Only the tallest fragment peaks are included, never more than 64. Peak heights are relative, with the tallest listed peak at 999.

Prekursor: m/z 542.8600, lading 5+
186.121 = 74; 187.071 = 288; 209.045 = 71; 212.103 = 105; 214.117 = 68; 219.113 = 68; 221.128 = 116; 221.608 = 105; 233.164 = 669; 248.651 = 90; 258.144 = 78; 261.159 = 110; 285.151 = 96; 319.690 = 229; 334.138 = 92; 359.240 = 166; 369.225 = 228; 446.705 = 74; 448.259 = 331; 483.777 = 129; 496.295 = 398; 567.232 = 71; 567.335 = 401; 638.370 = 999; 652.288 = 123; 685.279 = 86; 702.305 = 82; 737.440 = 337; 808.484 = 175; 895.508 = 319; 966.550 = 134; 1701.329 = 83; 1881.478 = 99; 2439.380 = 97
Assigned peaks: 187.071: b2, 219.113: internal-FA, 233.164: internal-FI-28, 248.651: y4^2+, 258.144: internal-SAV, 261.159: internal-FI, 319.690: y6^2+, 334.138: b3, 359.240: y3, 369.225: y7^2+, 448.259: y9^2+, 483.777: y10^2+, 496.295: y4, 567.335: y5, 638.370: y6, 737.440: y7, 808.484: y8, 895.508: y9, 966.550: y10
Best candidate: GEFIDSPHTHGTGC[+57.0215]TFASAVAAHLAR - fairly confident, 90%
Elemental formula: C117H176N36O37S; Cleavages seen: 10 of 25; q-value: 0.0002; Protein match: hydroxymethylpyrimidine kinase (thiD, A0A0K2G988); Residues whose order the peaks leave open: G1-E2, I4-F16, L24-R26

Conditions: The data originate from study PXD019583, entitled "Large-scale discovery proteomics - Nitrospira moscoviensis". The origin of the sample is Nitrospira moscoviensis. Conditions of this sample: run type: fraction series; strain: M-1; genome: NZ_CP011801.1; material: cells; medium: NOB mineral salts medium with nitrite; setting: membrane bioreactor, steady state; extract: soluble protein fraction, high pH reversed-phase fractionated; fraction: high pH fraction 7. Digestion protease: trypsin. The instrument used was Q Exactive.